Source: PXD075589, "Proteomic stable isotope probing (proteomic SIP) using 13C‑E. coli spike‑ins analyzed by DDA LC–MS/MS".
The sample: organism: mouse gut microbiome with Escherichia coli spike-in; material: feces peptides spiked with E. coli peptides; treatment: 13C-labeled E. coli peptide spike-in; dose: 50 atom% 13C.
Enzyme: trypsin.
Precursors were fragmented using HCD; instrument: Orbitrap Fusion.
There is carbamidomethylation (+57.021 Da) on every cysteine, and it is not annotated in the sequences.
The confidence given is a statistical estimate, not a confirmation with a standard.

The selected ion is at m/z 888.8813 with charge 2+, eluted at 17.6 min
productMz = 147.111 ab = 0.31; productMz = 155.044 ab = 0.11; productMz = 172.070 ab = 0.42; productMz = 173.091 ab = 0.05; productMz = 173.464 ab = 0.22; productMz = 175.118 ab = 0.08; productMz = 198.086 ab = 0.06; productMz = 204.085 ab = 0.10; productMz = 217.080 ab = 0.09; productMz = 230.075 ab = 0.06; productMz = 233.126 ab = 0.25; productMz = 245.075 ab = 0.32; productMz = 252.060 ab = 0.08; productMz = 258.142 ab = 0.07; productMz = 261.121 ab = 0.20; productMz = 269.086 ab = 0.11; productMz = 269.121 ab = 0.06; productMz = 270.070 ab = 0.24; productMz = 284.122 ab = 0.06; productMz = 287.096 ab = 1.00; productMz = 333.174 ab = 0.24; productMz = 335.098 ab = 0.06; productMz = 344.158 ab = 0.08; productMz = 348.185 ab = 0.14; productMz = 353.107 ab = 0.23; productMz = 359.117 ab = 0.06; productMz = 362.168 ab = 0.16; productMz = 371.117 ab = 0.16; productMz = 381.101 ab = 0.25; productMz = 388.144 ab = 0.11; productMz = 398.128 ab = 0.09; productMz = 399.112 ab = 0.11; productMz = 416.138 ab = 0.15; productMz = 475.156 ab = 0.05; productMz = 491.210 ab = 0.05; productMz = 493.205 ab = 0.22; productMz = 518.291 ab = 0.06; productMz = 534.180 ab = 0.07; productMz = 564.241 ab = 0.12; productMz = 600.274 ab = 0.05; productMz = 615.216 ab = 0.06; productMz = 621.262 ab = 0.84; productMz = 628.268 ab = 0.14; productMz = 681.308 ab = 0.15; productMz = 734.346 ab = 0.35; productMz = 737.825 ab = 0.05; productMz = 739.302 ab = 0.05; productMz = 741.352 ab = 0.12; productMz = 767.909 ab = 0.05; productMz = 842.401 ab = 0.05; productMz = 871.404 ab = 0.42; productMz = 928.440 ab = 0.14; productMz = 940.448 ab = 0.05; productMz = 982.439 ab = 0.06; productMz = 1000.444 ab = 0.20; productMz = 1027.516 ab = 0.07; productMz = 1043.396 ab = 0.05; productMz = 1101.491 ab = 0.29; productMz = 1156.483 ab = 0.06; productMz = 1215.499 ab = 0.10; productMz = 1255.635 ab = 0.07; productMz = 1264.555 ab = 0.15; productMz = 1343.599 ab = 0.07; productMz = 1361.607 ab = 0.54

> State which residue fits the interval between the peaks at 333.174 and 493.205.
The difference is 160.031, which corresponds to cysteine (C) with carbamidomethylation, residue mass 160.031.

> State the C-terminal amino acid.
That is lysine (K).

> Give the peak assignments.
m/z 147.111: y1
m/z 333.174: y3
m/z 493.205: y4
m/z 564.241: y5
m/z 621.262: y6
m/z 734.346: y7
m/z 871.404: y8
m/z 1000.444: y9
m/z 1101.491: y10
m/z 1264.555: y11
m/z 1361.607: y12
m/z 681.308: y12++
m/z 172.070: b2
m/z 287.096: b3
m/z 416.138: b4
m/z 1043.396: b9
m/z 1156.483: b10
m/z 258.142: y2-H2O
m/z 982.439: y9-H2O
m/z 1343.599: y12-H2O
m/z 155.044: b2-NH3
m/z 269.086: b3-H2O
m/z 270.070: b3-NH3
m/z 398.128: b4-H2O
m/z 399.112: b4-NH3
m/z 388.144: a4
m/z 217.080: internal DE-CO
m/z 230.075: internal ND
m/z 233.126: internal PY-CO
m/z 245.075: internal DE
m/z 261.121: internal PY
m/z 344.158: internal PYT-H2O
m/z 359.117: internal NDE
m/z 362.168: internal PYT
m/z 491.210: internal EPYT
m/z 628.268: internal PYTEH
m/z 741.352: internal PYTEHI

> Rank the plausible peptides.
GNDEPYTEHIGACGEK
How sure: 99%
Alternatives: -

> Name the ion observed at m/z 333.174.
The peak at m/z 333.174 is assigned to y3, which represents the last 3 residues (GEK), charge 1+.

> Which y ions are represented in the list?
y1, y3, y4, y5, y6, y7, y8, y9, y10, y11 and y12.